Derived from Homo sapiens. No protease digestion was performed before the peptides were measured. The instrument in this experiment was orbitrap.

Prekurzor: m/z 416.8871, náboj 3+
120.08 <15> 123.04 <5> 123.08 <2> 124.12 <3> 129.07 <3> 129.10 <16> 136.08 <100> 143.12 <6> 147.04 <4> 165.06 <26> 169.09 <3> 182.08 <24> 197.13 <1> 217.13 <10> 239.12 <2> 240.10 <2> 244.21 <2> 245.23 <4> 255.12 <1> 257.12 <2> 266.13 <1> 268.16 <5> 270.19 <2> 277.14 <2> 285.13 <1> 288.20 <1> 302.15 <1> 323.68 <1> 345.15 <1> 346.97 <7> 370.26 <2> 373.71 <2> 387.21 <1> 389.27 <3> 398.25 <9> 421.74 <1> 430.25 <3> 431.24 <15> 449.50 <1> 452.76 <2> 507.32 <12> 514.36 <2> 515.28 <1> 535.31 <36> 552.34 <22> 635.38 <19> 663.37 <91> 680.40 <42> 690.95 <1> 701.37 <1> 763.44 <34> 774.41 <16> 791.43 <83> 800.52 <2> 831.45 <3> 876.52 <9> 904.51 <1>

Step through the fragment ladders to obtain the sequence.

Precursor neutral mass is 1247.639 Da (m/z 416.8871, charge state 3+).

Beginning at a proton (1.007), read the b ions from the N-terminus:
b2 270.19: +269.18 = possibly L/I + R
b3 398.25: +128.06 = Q
b4 535.31: +137.06 = H
b5 663.37: +128.06 = Q
b6 791.43: +128.06 = Q
b7 904.51: +113.08 = L/I
MH+ - H2O - last b ion: 326.13 = perhaps Y + Y

Combined: [gap 269.18]QHQQL[gap 326.13]. These steps give only the mass of each gap. Leu and Ile weigh the same, so both are written L.

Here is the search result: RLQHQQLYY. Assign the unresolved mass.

The gap of 269.18 is RL, calculated 269.185.
The gap of 326.13 is YY, calculated 326.127.
Total: 1247.641 Da calculated, 1247.639 Da from the precursor.

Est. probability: 0.99
Peak identities: 136.08 is immonium Y, 182.08 is y1, 257.12 is internal-QQ, 266.13 is internal-QH, 268.16 is b4++, 270.19 is b2, 323.68 is b5-NH3++, 345.15 is y2, 370.26 is a3, 387.21 is b6-H2O++, 398.25 is b3, 452.76 is b7++, 507.32 is a4, 535.31 is b4, 635.38 is a5, 663.37 is b5, 763.44 is a6, 774.41 is b6-NH3, 791.43 is b6, 876.52 is a7, 904.51 is b7